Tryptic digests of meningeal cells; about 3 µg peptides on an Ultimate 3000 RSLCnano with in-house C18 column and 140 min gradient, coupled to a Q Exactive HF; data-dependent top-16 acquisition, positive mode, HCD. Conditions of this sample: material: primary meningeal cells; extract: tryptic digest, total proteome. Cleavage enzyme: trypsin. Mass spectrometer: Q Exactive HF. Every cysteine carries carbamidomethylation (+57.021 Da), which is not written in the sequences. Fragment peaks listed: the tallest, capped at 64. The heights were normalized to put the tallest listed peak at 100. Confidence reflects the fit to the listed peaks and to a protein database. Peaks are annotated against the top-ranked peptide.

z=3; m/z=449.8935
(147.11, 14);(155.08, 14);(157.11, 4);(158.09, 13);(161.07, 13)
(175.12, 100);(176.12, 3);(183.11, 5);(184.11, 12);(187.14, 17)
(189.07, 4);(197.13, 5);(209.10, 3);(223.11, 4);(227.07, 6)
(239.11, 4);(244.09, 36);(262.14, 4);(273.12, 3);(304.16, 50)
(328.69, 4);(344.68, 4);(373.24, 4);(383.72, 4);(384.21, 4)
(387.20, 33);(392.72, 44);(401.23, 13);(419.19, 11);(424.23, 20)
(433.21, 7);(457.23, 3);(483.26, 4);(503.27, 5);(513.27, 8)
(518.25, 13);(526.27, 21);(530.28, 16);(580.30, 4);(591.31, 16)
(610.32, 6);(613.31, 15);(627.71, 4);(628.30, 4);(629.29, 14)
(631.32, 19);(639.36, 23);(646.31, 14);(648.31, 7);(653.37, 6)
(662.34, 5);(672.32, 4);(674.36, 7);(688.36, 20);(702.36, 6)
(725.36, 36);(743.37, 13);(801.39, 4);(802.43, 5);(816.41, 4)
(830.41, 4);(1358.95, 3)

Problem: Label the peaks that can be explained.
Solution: 157.11: y1-H2O, 158.09: y1-NH3, 175.12: y1, 304.16: y2, 373.24: a3, 384.21: b3-NH3, 401.23: b3, 419.19: y3, 518.25: y4, 530.28: b4, 613.31: b5-H2O, 628.30: y5-H2O, 629.29: y5-NH3, 631.32: b5, 646.31: y5, 702.36: b6, 802.43: a7, 830.41: b7

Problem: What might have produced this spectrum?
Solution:
#1 RMIETAQVDER, 0.99